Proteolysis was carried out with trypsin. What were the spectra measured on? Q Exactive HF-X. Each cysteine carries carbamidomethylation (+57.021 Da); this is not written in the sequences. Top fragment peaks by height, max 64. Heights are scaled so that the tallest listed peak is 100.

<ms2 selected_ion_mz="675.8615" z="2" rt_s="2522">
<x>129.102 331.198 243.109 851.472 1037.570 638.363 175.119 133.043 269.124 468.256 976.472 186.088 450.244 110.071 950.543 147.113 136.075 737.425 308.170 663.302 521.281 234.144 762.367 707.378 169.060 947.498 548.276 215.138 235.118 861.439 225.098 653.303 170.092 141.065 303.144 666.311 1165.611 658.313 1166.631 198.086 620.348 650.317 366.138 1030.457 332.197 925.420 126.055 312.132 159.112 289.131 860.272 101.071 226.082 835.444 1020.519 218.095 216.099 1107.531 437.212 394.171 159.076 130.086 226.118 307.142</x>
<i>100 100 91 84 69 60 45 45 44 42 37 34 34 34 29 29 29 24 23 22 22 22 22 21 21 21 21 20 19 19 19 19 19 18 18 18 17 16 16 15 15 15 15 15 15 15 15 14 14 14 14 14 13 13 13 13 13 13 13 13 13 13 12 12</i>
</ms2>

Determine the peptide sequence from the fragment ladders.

Precursor record: m/z 675.8615 | charge 2+ | neutral mass 1349.708 Da.

Start at 19.018 (water plus a proton) and follow the y series from the C-terminus:
y1 147.113: +128.095 = K
y2 234.144: +87.031 = S
y3 331.198: +97.054 = P
y4 468.256: +137.058 = H
y6 638.363: +170.107 = perhaps A + V, or G + L/I (order unknown)
y7 737.425: +99.062 = V
y8 851.472: +114.047 = N
y9 950.543: +99.071 = V
y10 1037.570: +87.027 = S
From the final y ion to the whole peptide (MH+): 313.15 = residues not identified by this step

b series, read from the N-terminus, starting from a proton (1.007):
b2 186.088: +185.081 = perhaps A + N, or G + Q (order unknown)
b3 243.109: +57.021 = G
b(n) 1020.519: +777.410 = residues not identified by this step
What remains between the final b ion and the whole peptide (MH+, less water)? 312.19 = perhaps R + R

The complement of y 1037.570 lies 71.04 from b 243.109: A

Together the steps give [185.081 Da]GASVNV[170.107 Da]HPSK, with each open stretch written as its mass.

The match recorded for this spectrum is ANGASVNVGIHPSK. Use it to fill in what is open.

AN weighs 185.080, for the gap of 185.081.
GI weighs 170.106, for the gap of 170.107.
Calculated mass 1349.705 Da; observed 1349.708 Da.

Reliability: 0.99
Annotation:
147.113	y(1) +K
234.144	y(2) +S
331.198	y(3) +P
468.256	y(4) +H
638.363	y(6) +GI
737.425	y(7) +V
851.472	y(8) +N
950.543	y(9) +V
1037.570	y(10) +S
186.088	b(2) +AN
243.109	b(3) +G
1020.519	b(11)
129.102	y(1)-H2O
130.086	y(1)-NH3
450.244	y(4)-H2O
620.348	y(6)-H2O
169.060	b(2)-NH3
225.098	b(3)-H2O
226.082	b(3)-NH3
141.065	int(AS-H2O)
159.076	int(AS)
198.086	int(GAS-H2O)
216.099	int(GAS)
235.118	int(HP)
308.170	int(GIH)
110.071	imm H